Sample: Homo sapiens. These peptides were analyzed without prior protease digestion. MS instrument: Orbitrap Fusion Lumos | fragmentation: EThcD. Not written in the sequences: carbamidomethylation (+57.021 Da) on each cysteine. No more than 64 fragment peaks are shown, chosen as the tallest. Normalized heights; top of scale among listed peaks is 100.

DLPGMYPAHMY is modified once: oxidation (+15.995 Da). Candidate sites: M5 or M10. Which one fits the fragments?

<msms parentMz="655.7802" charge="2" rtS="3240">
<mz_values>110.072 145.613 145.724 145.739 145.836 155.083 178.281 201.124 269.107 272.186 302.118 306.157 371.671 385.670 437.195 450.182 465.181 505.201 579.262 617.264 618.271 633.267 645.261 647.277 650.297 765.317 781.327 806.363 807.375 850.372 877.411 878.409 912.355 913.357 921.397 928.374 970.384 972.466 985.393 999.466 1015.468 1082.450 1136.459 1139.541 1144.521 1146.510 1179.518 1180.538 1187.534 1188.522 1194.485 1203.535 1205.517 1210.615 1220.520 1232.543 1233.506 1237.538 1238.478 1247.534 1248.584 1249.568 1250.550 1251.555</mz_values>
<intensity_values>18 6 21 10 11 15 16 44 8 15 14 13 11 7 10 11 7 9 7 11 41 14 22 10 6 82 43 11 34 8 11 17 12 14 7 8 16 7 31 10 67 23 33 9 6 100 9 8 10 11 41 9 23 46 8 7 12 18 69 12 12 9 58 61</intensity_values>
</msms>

Take y5 at 618.271, z6 at 765.317 and c9 at 1015.468: this evidence fits M5 and not M10. The modification is placed on M5, which gives DLPGM[Oxidation]YPAHMY.

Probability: 0.99
Matched peaks: c10 = 1146.510; z6 = 765.317; c9 = 1015.468; a2 = 201.124; y5 = 618.271; c7 = 807.375; y8 = 985.393; y9 = 1082.450; Imm-H = 110.072; c8 = 878.409; z8+H = 970.384; internal PG = 155.083; z7+H = 913.357; internal PGM[Oxidation] = 302.118; internal PAH = 306.157; z7 = 912.355; c7-H = 806.363; y3 = 450.182; internal PAHM = 437.195; z4 = 505.201; z10 = 1179.518; internal HM = 269.107; y7 = 928.374; internal PGM[Oxidation]Y = 465.181; y8-CH4SO = 921.397